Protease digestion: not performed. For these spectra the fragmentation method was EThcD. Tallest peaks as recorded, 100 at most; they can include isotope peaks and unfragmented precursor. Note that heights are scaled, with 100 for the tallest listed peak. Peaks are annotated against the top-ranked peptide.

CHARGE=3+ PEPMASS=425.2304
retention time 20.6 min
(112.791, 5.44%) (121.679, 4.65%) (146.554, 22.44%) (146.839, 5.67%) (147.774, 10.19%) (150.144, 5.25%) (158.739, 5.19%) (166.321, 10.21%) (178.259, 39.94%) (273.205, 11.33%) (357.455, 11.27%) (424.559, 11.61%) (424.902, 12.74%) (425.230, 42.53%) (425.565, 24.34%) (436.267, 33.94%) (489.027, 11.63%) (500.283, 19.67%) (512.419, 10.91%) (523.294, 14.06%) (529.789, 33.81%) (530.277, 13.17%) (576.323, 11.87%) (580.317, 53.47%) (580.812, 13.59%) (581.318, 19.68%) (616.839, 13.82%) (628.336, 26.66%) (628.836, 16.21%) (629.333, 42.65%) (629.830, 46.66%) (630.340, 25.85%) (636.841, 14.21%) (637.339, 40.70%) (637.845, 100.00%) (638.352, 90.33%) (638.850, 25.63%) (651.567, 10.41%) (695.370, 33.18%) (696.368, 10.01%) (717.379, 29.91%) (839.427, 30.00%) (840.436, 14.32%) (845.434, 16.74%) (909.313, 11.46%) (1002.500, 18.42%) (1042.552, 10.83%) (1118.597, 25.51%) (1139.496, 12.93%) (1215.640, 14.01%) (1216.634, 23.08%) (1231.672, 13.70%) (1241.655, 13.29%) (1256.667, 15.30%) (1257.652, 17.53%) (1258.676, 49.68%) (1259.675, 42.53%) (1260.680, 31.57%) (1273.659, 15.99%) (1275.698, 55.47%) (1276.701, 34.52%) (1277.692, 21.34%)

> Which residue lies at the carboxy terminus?
It is leucine or isoleucine (L/I).

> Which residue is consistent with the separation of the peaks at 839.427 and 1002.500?
The residue matching the gap of 163.073 is tyrosine (Y), residue mass 163.063.

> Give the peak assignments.
273.205 [c2+], 425.230 [p+++], 425.565 [p+++ isotope], 436.267 [c3+], 523.294 [c4+], 529.789 [c9++], 580.317 [c5+], 581.318 [c5+ isotope], 637.339 [p++], 695.370 [z6+], 696.368 [z6+ isotope], 717.379 [c6+], 839.427 [z8+], 840.436 [z8+H+], 845.434 [c7+], 1002.500 [z9+]

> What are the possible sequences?
RVYSGHQGRTI, near certain

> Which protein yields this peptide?
Nucleolar RNA helicase 2 (DDX21, Q9NR30), residues 432 to 442.

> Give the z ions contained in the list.
z6, z8 and z9.

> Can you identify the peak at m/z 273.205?
Ion c2+ is the peak at m/z 273.205: the first 2 residues (RV), charge 1+.